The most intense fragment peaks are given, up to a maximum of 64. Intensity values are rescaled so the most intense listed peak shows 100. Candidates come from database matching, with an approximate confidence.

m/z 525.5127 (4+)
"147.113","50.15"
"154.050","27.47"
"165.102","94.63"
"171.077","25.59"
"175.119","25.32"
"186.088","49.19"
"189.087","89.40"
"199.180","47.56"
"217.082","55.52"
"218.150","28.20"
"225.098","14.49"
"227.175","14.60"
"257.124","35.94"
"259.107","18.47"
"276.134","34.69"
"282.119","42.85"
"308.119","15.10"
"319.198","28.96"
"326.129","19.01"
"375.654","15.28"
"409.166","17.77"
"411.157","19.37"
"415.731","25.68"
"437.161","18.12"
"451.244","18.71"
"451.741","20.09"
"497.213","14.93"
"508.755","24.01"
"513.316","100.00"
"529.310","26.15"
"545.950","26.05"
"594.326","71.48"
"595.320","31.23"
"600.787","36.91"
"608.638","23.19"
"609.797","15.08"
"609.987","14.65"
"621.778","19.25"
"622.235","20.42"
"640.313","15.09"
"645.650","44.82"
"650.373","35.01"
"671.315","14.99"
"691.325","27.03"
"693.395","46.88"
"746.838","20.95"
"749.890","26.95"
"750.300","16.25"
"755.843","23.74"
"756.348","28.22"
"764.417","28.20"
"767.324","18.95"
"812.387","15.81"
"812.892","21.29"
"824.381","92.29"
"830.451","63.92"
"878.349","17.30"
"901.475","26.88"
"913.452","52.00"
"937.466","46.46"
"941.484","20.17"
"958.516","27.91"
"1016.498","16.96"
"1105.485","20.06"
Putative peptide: FQGMHGQQQVQHVFQTAK
P(correct): 99%
Also possible: none close
Modified residues: none; Formula: C92H139N29O26S; Calculated mass: 2098.0167 Da; Protein's organism: Arabidopsis thaliana; Measured neutral mass: 2098.022 Da; Order not fixed by the main ion series: F1-Q2, G3-M4, G6-V10, F14-Q15
Assignments: 147.113 (y1); 218.150 (y2); 319.198 (y3); 594.326 (y5); 693.395 (y6); 830.451 (y7); 415.731 (y7 2+); 958.516 (y8); 749.890 (y13 2+); 545.950 (y14 3+); 608.638 (y16 3+); 276.134 (b2); 941.484 (y8-NH3); 259.107 (b2-NH3); 326.129 (int. GMH)

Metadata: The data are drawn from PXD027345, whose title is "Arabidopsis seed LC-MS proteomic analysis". Taxon: Arabidopsis thaliana. Sample details: strain: Columbia-0; material: germinating seeds; genotype: wild type; extract: total protein, chloroform/methanol precipitation, tryptic digest. Proteins were digested with trypsin. Instrument: Q Exactive HF (fragmentation by HCD).